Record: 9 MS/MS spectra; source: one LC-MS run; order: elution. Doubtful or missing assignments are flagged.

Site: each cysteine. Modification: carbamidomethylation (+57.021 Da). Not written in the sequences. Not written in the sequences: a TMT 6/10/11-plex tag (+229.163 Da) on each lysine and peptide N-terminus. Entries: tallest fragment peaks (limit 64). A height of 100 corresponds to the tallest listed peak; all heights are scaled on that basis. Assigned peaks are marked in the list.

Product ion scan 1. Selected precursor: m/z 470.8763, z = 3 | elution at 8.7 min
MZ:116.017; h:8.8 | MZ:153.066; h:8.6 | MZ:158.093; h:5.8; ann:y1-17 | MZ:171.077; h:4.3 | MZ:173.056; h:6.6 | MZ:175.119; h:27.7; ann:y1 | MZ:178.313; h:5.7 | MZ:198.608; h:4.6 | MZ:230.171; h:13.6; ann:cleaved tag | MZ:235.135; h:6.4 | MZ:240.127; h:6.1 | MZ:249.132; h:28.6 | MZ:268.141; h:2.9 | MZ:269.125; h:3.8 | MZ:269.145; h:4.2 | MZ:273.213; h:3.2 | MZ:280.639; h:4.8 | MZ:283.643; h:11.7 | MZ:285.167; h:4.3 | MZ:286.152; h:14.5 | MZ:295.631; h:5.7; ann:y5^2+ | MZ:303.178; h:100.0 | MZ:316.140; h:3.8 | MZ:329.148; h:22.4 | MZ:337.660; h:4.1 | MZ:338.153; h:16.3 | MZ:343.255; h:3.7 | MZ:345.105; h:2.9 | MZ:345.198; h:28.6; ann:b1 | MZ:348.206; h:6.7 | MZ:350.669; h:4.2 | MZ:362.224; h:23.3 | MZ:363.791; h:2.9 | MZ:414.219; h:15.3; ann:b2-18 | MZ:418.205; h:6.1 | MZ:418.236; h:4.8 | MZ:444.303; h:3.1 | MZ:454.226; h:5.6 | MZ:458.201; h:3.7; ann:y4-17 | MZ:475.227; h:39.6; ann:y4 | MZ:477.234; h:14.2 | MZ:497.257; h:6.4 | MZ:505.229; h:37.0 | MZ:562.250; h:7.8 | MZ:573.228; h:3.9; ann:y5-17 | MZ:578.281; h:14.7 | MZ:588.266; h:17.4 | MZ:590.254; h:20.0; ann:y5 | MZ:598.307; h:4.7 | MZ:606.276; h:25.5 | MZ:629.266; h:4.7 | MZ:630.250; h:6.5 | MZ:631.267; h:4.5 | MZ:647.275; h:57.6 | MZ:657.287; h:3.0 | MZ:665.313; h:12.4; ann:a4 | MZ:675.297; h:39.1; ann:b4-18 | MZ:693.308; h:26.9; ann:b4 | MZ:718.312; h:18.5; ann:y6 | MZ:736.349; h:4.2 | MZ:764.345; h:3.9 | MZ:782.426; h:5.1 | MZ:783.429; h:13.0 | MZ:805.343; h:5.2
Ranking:
  DSM[+15.9949]NQDEGNR (70%)

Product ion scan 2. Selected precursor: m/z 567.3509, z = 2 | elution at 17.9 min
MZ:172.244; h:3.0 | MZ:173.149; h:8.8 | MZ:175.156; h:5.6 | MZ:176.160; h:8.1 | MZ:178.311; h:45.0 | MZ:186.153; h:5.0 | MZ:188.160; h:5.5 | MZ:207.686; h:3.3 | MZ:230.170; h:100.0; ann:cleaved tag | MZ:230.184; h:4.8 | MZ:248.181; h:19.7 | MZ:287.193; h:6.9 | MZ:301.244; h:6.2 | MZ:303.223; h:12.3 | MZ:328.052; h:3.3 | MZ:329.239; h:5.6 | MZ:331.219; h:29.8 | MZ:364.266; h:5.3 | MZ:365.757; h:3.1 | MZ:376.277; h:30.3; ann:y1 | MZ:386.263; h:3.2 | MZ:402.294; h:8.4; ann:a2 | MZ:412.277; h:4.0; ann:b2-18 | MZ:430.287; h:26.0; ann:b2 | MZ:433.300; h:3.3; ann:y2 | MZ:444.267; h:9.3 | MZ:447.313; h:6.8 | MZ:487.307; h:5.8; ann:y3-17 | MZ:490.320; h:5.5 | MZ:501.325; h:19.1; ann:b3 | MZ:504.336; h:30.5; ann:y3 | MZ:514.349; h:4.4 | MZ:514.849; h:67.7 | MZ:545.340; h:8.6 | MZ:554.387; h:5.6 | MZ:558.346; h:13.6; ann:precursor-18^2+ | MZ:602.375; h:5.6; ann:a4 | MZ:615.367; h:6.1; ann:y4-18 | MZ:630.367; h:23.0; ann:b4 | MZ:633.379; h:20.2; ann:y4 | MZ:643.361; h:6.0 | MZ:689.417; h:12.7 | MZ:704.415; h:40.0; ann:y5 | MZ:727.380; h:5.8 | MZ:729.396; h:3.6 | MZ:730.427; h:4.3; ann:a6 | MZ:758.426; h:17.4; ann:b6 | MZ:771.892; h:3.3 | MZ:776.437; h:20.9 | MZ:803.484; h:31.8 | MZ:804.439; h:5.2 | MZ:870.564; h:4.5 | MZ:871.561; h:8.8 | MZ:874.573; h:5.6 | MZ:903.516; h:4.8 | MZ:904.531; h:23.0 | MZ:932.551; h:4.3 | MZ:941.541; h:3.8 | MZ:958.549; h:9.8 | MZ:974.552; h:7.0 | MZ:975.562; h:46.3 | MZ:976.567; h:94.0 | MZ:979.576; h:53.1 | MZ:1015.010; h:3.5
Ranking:
  SLAEAGK (70%)
Probable second peptide in the scan: VDAQGGK, 2+, precursor 566.84. Ions: 444.267 is b2; 490.320 is y3; 643.361 is b4; 689.417 is y5; 804.439 is y6

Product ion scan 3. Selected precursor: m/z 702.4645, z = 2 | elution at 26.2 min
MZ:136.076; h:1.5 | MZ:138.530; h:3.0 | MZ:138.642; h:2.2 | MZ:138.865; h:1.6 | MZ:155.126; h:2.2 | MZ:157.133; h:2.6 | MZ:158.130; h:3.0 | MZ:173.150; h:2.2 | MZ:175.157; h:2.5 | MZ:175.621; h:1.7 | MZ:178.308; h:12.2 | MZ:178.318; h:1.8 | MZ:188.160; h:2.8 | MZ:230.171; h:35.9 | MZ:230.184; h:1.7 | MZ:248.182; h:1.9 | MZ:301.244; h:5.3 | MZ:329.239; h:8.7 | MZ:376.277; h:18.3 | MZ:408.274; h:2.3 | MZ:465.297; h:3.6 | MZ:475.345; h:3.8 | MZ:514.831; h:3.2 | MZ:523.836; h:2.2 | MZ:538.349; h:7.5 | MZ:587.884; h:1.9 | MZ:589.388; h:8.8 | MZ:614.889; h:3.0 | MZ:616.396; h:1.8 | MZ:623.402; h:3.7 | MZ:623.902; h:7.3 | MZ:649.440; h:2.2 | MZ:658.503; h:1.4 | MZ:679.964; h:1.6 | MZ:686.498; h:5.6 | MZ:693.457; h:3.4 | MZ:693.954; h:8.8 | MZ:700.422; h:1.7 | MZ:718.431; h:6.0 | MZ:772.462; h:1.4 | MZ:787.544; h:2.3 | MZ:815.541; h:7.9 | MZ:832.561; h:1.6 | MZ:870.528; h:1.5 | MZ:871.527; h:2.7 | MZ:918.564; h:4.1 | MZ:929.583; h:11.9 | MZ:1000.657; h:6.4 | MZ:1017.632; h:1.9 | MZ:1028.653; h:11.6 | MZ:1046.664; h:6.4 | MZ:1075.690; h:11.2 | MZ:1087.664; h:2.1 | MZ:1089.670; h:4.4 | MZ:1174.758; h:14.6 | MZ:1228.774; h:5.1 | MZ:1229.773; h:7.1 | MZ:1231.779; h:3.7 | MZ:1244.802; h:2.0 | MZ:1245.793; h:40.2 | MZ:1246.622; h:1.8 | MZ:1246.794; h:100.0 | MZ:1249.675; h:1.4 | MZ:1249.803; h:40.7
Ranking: no reliable match

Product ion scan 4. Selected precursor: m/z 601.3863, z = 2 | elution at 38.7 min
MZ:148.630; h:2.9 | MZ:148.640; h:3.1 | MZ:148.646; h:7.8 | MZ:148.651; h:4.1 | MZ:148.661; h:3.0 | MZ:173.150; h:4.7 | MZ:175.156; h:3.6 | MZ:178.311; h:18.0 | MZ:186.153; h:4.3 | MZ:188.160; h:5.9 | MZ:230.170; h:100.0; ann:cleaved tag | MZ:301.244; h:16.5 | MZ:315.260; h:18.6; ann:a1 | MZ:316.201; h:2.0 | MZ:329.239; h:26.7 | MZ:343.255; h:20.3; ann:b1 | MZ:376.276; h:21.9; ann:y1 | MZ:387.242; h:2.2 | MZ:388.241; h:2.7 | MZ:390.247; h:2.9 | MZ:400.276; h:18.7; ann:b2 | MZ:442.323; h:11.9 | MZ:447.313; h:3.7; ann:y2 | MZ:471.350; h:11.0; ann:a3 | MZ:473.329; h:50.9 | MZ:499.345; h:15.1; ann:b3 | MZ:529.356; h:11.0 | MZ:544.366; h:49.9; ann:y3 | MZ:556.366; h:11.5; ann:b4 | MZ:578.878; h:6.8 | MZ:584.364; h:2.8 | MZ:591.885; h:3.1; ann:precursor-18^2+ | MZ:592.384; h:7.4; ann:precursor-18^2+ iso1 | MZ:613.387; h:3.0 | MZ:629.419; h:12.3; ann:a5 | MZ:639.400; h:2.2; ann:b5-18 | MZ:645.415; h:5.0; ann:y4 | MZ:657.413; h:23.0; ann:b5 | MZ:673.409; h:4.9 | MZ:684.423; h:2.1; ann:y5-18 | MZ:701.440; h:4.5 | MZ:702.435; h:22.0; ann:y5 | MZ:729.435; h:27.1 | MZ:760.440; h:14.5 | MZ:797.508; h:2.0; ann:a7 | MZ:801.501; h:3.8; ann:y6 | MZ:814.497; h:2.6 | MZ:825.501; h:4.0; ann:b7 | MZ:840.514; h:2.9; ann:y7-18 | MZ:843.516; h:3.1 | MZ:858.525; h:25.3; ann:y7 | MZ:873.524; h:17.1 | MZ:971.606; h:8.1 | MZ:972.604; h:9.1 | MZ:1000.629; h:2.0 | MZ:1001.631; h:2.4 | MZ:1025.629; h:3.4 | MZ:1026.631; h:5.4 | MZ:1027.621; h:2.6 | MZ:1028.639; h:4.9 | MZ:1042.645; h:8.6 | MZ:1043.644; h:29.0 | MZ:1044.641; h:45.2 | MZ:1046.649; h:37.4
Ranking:
  IGVGTPAK picked at isotope +1 (90%)
PTMs: only the fixed ones
Chemical formula: C49[13C]8H99N11[15N]2O14

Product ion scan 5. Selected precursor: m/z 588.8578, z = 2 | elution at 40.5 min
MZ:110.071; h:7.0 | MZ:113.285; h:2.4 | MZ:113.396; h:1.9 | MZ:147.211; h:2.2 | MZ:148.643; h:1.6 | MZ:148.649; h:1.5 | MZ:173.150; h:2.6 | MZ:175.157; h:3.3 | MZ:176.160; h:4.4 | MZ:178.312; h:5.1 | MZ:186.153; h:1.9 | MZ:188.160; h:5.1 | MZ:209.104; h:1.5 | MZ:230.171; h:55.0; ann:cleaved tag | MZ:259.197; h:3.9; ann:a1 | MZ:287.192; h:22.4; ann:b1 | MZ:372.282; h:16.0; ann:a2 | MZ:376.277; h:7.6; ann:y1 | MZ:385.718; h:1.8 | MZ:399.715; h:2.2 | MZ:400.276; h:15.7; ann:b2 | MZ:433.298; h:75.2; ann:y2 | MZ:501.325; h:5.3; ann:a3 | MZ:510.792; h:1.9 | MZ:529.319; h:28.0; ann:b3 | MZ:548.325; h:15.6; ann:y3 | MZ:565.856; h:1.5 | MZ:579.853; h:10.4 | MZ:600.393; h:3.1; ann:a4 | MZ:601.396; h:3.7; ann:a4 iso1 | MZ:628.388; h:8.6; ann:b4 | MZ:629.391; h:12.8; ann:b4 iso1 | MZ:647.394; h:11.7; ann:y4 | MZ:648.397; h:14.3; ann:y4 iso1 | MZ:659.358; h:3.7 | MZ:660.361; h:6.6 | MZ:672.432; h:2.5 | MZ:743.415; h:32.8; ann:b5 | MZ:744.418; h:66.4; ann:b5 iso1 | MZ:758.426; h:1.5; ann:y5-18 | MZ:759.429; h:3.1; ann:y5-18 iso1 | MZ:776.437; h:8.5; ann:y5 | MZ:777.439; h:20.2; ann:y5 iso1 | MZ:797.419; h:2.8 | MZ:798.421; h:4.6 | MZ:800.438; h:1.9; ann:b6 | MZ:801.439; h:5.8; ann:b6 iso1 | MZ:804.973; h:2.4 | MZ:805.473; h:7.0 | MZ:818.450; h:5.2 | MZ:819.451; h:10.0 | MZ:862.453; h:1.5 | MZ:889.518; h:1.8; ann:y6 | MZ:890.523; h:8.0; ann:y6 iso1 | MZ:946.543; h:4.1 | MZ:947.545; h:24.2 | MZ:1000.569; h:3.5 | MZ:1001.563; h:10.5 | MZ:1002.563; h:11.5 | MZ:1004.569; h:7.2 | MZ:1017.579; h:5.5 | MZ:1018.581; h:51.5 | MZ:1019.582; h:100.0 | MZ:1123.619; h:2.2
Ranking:
  GIEVDGK picked at isotope +1 (85%)
PTMs: only the fixed ones
Chemical formula: C46[13C]8H92N10[15N]2O16

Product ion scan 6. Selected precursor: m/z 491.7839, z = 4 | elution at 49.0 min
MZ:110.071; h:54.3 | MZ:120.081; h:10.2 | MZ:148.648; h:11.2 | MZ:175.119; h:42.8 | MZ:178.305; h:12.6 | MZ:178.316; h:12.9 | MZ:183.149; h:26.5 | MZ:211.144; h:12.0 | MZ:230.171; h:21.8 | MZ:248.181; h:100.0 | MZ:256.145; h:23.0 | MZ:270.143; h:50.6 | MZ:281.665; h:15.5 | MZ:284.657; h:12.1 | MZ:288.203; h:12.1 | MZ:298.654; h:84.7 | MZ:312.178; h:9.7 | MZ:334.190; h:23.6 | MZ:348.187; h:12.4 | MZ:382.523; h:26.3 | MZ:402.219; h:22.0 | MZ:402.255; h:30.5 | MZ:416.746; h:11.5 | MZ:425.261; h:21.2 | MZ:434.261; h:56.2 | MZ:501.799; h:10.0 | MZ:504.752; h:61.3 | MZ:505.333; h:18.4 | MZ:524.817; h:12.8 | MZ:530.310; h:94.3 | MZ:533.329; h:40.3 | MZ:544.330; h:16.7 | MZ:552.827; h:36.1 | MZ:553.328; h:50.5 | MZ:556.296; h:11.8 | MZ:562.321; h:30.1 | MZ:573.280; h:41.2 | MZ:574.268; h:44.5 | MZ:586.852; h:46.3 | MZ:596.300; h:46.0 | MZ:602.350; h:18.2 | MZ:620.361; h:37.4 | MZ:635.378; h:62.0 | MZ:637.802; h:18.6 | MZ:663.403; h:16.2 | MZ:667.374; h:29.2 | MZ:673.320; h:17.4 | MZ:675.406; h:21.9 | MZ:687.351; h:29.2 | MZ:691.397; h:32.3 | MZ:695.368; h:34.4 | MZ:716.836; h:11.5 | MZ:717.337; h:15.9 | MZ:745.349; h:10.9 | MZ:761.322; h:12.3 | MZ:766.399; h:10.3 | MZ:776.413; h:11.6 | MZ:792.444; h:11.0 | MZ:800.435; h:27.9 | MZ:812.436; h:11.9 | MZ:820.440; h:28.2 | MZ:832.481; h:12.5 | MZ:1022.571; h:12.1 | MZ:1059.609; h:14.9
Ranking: none found

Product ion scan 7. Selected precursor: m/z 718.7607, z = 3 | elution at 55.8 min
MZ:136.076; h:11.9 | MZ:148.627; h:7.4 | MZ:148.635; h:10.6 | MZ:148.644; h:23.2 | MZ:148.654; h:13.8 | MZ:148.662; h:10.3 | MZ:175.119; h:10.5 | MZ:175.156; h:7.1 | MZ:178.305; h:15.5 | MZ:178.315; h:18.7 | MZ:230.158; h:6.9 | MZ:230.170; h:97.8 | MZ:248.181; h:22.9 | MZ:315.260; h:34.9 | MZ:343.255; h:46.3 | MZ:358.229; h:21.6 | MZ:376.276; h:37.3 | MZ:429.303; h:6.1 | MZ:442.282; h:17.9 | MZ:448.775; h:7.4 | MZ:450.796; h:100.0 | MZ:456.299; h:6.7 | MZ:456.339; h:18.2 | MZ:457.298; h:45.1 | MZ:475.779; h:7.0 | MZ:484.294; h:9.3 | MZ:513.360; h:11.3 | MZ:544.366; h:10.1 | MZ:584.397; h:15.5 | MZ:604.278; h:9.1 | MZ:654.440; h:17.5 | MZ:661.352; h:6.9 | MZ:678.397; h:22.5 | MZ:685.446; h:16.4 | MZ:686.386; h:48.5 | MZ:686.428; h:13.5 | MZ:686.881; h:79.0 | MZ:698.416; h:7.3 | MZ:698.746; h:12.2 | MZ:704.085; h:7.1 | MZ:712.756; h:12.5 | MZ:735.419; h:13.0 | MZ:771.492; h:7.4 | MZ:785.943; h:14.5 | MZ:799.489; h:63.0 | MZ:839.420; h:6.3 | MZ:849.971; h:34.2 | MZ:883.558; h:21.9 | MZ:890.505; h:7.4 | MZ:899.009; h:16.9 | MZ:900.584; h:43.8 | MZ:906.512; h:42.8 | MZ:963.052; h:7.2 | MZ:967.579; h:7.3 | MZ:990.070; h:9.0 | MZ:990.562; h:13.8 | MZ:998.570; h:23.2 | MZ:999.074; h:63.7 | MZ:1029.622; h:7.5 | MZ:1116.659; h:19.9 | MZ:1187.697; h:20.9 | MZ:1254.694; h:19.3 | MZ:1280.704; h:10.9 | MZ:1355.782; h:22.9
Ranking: unassigned

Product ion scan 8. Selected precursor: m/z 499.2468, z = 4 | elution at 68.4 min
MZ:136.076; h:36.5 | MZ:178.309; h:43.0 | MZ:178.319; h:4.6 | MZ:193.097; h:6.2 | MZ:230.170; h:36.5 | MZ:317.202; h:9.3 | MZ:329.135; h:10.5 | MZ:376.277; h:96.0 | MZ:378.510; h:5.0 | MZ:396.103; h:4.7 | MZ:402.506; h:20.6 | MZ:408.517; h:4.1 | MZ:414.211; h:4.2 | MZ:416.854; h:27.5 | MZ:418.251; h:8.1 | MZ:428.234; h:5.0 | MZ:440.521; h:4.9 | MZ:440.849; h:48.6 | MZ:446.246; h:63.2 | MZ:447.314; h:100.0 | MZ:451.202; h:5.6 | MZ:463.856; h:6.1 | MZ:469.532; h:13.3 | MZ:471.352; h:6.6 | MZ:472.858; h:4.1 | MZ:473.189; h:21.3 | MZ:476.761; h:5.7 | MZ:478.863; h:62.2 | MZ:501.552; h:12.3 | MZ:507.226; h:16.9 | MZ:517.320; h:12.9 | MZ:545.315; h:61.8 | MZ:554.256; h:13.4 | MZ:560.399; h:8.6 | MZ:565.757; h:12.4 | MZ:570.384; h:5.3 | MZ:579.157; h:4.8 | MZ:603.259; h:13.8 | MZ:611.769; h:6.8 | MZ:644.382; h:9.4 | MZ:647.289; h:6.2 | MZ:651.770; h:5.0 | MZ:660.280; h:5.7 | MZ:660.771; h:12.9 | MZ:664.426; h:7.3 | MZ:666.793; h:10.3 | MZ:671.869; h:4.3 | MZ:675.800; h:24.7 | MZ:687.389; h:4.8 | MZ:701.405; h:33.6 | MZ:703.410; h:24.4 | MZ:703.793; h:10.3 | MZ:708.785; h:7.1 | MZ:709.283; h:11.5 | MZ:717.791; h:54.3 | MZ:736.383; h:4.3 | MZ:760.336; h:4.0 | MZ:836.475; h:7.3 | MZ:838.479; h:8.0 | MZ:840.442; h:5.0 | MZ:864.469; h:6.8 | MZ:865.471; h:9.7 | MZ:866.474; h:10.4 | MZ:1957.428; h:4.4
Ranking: no confident match

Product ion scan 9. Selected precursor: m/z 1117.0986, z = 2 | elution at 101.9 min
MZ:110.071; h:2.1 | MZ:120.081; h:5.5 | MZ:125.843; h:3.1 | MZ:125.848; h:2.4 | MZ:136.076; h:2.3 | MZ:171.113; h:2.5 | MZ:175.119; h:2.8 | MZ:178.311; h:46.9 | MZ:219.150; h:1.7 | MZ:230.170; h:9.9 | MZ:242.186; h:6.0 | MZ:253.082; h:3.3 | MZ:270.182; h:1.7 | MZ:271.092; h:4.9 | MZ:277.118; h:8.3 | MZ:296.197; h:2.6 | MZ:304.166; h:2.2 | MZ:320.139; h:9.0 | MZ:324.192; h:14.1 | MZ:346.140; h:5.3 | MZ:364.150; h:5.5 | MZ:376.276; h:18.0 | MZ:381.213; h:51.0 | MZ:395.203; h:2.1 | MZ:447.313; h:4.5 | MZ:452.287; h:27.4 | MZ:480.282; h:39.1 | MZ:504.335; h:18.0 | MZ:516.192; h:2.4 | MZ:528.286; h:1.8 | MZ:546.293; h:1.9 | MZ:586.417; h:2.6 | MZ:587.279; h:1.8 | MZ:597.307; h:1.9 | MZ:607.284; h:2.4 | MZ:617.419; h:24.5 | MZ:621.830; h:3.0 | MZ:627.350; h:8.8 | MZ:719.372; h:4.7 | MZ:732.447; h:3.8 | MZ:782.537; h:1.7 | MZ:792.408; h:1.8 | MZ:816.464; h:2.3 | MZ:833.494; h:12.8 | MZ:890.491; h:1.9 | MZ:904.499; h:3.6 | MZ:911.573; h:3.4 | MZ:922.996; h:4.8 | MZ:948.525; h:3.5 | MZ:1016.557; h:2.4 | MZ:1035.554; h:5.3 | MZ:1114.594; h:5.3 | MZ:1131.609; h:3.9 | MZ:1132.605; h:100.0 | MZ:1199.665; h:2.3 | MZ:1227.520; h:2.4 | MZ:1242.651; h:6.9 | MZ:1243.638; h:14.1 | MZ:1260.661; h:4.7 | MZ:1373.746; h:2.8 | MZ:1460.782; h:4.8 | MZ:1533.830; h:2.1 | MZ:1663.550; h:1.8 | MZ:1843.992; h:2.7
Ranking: not identified

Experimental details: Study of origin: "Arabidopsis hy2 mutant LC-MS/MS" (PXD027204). The sample analysed here came from Arabidopsis thaliana. Conditions of this sample: strain: Col-4; material: seedlings; genotype: wild type; medium: half-strength Murashige and Skoog, 1% sucrose, agar; fraction: 5. Digest: trypsin. How were the spectra acquired? On Orbitrap Fusion Lumos, using HCD.